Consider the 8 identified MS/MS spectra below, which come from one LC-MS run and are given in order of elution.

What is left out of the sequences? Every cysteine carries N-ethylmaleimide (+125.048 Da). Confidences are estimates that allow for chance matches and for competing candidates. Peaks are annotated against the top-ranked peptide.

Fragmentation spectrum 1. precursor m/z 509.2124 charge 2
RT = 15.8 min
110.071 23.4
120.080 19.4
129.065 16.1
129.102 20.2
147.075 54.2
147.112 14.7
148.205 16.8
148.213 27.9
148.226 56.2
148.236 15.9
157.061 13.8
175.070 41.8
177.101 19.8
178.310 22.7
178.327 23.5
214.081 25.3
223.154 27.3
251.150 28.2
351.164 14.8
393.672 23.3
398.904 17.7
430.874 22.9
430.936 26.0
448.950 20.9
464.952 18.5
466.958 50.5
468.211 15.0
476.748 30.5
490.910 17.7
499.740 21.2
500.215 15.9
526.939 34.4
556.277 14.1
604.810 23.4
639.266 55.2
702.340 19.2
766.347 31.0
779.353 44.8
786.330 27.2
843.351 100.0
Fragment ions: y1 +K (147.112); y5 (639.266); y6 +F (786.330); y6^2 (393.672); y7 +G (843.351); b2 +SS (175.070); y1-H2O (129.102); y7-CH4SO (779.353); b2-H2O (157.061); b3-H2O (214.081); a2 (147.075); immonium F (120.080)
Top hit: SSGFEESM(ox)K - 0.99
Mods: oxidation on M8
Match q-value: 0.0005

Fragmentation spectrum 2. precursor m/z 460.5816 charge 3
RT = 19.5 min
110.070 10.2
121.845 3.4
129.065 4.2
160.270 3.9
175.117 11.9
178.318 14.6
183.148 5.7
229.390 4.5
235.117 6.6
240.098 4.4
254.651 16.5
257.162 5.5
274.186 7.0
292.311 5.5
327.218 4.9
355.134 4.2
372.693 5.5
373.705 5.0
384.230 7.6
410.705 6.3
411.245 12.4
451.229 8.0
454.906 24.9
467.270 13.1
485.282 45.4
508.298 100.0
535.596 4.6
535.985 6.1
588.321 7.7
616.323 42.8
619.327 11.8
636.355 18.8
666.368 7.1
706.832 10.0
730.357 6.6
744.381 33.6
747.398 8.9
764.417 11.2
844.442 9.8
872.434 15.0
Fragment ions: y1 +R (175.117); y2 +V (274.186); y3 +H (411.245); y4 +P (508.298); y4^2 (254.651); y5 +Q (636.355); y6 +Q (764.417); b3 +RAV (327.218); b4 +G (384.230); b5 +T (485.282); b6 +M (616.323); b7 +Q (744.381); b7^2 (372.693); b8 +Q (872.434); y2-NH3 (257.162); y5-NH3 (619.327); y6-NH3 (747.398); b5-H2O (467.270); a8 (844.442); p-NH3^3 (454.906); PH internal (235.117); immonium H (110.070)
Top hit: RAVGTMQQPHVR - 0.99
Mods: none
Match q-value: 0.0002

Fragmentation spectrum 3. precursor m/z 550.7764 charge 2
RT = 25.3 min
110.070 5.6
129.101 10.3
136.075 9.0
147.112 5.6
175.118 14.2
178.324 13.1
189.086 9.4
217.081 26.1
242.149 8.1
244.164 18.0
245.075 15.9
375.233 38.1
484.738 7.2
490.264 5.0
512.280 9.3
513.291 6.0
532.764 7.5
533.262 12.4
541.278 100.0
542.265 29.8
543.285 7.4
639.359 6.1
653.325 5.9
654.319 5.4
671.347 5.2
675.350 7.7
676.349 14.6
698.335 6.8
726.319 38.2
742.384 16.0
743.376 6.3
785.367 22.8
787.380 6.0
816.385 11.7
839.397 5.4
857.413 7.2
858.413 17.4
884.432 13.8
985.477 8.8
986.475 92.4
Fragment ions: y1 +R (175.118); y3 +IS (375.233); y4 +D (490.264); y5 +Y (653.325); y6 +Y (816.385); b5 (726.319); b6 +I (839.397); p-NH3^2 (542.265); immonium Y (136.075)
Top hit: QRYYDISR - 0.99
Mods: none
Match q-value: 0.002
Protein: Proteophosphoglycan ppg4 (FGENESH: predicted gene_12.115, A0A0K3CKA1)
Position in protein: 652-659

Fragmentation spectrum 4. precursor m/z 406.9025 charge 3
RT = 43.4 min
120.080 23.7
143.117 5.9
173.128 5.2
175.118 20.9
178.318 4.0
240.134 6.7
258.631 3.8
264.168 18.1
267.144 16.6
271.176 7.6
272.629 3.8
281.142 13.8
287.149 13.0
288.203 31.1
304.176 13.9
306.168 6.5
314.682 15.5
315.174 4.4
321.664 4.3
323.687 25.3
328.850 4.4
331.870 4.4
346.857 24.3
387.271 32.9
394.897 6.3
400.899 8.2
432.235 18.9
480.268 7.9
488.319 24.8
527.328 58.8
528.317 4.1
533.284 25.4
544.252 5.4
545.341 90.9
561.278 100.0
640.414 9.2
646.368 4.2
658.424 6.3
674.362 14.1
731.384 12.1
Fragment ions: y1 +R (175.118); y2 +L (288.203); y3 +V (387.271); y4 +T (488.319); y5 +G (545.341); y6 +L (658.424); b2 +FR (304.176); b3 +Q (432.235); b4 +E (561.278); b4^2 (281.142); b5 +L (674.362); b6 +G (731.384); y2-NH3 (271.176); y5-H2O (527.328); y5-NH3 (528.317); y5-H2O^2 (264.168); y6-H2O (640.414); b2-NH3 (287.149); b4-NH3 (544.252); b4-NH3^2 (272.629); a4 (533.284); a5 (646.368); p-H2O^3 (400.899); immonium F (120.080)
Top hit: FRQELGTVLR - 0.99
Mods: none
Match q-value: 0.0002

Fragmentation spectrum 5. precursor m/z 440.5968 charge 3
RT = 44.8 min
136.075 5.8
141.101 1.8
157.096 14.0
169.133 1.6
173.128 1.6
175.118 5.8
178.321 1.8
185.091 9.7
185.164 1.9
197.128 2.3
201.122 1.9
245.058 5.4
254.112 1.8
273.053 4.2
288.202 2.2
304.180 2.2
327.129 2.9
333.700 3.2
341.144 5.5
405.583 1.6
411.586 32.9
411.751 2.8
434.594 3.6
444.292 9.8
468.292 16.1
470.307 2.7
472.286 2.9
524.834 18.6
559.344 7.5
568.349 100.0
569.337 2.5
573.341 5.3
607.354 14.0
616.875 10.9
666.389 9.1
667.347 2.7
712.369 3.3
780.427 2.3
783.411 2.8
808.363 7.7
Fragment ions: y1 +R (175.118); y4 +PTV (472.286); y5 +P (569.337); y6 +P (666.389); y6^2 (333.700); y7^2 +R (411.751); y8^2 +L (468.292); y9^2 +L (524.834); y10^2 +S (568.349); y11^2 +P (616.875); y11^3 (411.586); b2 +SP (185.091); b11^2 (573.341); y10-H2O^2 (559.344); b3-H2O (254.112); a2 (157.096); p-H2O^3 (434.594); SL-CO internal (173.128); SL internal (201.122); SLLR internal (470.307)
Top hit: SPSLLRPPPTVR - 0.99
Mods: none
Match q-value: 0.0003

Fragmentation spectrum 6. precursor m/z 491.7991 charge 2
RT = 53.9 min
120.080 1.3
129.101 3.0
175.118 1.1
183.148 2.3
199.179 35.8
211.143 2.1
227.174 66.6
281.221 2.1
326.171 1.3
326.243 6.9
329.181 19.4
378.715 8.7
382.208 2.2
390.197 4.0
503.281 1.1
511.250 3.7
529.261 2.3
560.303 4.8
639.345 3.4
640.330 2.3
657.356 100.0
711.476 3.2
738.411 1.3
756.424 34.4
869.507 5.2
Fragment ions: y3 +NEK (390.197); y4 +I (503.281); y5 +G (560.303); y6 +P (657.356); y6^2 (329.181); y7 +V (756.424); y7^2 (378.715); y8 +L (869.507); b2 +IL (227.174); b3 +V (326.243); y1-H2O (129.101); y6-H2O (639.345); y6-NH3 (640.330); y7-H2O (738.411); a2 (199.179); PGIN internal (382.208); PGINE internal (511.250)
Top hit: ILVPGINEK - 0.99
Mods: none
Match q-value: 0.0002

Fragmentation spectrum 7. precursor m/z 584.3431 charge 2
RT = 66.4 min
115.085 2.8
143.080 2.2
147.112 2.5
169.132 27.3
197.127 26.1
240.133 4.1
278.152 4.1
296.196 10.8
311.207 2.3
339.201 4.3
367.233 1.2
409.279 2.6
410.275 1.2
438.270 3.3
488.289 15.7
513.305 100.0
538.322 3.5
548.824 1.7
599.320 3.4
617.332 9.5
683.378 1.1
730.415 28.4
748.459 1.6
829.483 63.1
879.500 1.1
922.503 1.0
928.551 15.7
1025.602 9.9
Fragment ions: y1 +K (147.112); y2 +M (278.152); y4 +PI (488.289); y5 +E (617.332); y6 +L (730.415); y7 +V (829.483); y8 +V (928.551); y9 +P (1025.602); y9^2 (513.305); y10^2 +A (548.824); b2 +AA (143.080); b3 +P (240.133); b4 +V (339.201); b5 +V (438.270); y5-H2O (599.320); a2 (115.085); a4 (311.207); a5 (410.275); PV-CO internal (169.132); PV internal (197.127); PVV internal (296.196); APVV internal (367.233); PVVL internal (409.279); PVVLE internal (538.322)
Top hit: AAPVVLEPIMK - 0.99
Mods: none
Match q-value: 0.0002

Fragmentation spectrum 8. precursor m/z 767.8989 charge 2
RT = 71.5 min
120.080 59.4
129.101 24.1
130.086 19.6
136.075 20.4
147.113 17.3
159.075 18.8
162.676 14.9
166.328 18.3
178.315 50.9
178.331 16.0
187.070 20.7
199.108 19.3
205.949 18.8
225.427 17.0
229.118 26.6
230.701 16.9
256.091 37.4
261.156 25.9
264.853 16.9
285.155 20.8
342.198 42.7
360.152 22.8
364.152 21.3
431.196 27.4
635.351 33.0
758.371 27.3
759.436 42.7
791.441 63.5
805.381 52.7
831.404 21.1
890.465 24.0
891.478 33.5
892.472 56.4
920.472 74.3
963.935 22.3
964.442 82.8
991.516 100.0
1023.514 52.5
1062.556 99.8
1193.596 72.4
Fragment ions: y1 +K (147.113); y2 +N (261.156); y5 +QFV (635.351); y7 +GV (791.441); y8 +E (920.472); y9 +A (991.516); y10 +A (1062.556); y11 +M (1193.596); b2 +ID (229.118); b3 +L (342.198); y1-H2O (129.101); y1-NH3 (130.086); EG-CO internal (159.075); EG internal (187.070); GVQ internal (285.155); DLMA internal (431.196); immonium F (120.080)
Top hit: IDLMAAEGVQFVNK - 0.99
Mods: none
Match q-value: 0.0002

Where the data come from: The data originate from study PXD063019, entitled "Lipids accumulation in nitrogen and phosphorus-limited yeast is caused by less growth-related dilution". Organisms in this study: Yarrowia lipolytica and Rhodotorula toruloides. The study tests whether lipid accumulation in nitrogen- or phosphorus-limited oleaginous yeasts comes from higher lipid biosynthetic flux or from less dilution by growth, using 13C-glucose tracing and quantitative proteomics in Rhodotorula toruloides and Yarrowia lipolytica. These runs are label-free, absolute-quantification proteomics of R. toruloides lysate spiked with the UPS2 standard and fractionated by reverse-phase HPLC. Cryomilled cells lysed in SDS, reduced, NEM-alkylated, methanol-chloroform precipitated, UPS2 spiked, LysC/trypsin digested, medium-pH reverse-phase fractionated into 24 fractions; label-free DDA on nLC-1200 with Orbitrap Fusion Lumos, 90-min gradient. Sample conditions: strain: IFO0880; material: cells; method: label-free data-dependent acquisition, Orbitrap Fusion Lumos. The digestion used trypsin. Peptide fragmentation: HCD.